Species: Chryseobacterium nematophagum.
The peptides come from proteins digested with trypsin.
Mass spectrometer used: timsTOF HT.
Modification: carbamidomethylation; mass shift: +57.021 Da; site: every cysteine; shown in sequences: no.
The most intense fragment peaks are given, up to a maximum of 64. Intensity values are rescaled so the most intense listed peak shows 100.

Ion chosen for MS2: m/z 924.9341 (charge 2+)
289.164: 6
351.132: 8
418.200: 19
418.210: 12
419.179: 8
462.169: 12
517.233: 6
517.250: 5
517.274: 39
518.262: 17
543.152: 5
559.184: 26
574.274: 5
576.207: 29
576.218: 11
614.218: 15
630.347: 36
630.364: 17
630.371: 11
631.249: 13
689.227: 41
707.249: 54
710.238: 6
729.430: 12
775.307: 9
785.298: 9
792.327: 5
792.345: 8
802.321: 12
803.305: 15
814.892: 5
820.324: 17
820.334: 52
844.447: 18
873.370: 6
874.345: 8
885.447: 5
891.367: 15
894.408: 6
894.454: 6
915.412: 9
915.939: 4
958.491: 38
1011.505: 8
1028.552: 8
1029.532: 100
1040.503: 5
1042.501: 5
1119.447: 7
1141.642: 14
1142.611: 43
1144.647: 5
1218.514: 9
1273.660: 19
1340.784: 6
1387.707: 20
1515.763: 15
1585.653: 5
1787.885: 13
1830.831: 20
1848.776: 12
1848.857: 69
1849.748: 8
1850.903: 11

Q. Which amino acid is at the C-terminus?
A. R = arginine.

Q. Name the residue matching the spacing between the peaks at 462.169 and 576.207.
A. Observed difference: 114.038. Matching residue: asparagine (N). Residue mass: 114.043.

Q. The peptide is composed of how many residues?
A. The peptide has 16 residues.

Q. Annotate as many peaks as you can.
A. 289.164 -> y2+ +NR, 418.200 -> y3+ +E, 517.274 -> y4+ +V, 630.364 -> y5+ +I, 729.430 -> y6+ +V, 844.447 -> y7+ +N(deam), 958.491 -> y8+ +N, 1029.532 -> y9+ +A, 1142.611 -> y10+ +I, 1273.660 -> y11+ +M, 1387.707 -> y12+ +N, 1515.763 -> y13+ +Q, 462.169 -> b4+, 576.207 -> b5+ +N, 707.249 -> b6+ +M, 820.334 -> b7+ +I, 891.367 -> b8+ +A, 1011.505 -> y9-H2O+, 814.892 -> y14-H2O++, 559.184 -> b5-NH3+, 689.227 -> b6-H2O+, 802.321 -> b7-H2O+, 803.305 -> b7-NH3+, 873.370 -> b8-H2O+, 874.345 -> b8-NH3+, 915.939 -> prec-H2O++, 1848.857 -> prec+

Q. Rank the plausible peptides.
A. SDMQNMIANN(deam)VIVENR 98%

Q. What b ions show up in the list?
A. b4, b5, b6, b7 and b8.

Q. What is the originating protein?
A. RHS repeat-associated core domain-containing protein (D1632_14125, A0A3M7L7K2), residues 331 to 346 (shared; other genes: 1).

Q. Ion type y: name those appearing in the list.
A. y2, y3, y4, y5, y6, y7, y8, y9, y10, y11, y12 and y13.